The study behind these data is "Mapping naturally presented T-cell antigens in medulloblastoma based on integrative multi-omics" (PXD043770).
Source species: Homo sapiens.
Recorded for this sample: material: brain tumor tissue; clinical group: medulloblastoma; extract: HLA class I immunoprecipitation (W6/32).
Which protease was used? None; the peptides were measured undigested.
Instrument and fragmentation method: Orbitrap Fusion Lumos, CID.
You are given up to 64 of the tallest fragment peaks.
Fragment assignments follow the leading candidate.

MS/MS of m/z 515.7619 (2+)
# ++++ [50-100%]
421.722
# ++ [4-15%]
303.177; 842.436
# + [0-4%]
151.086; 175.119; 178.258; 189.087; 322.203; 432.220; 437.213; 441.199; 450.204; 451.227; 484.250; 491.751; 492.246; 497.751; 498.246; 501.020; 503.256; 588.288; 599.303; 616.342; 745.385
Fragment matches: 175.119 -> y1+ | 189.087 -> b2+ | 303.177 -> y2+ | 421.722 -> y7++ | 432.220 -> y3+ | 503.256 -> y4+ | 599.303 -> b6+ | 616.342 -> y5+ | 745.385 -> y6+ | 842.436 -> y7+
Best hit: STPEIAEQR [99%]
Molecular formula: C42H71N13O17
Calculated monoisotopic mass: 1029.5091 Da
Intensity explained: 81%
Measured neutral mass: 1029.509 Da
Order not fixed by the main ion series: S1-T2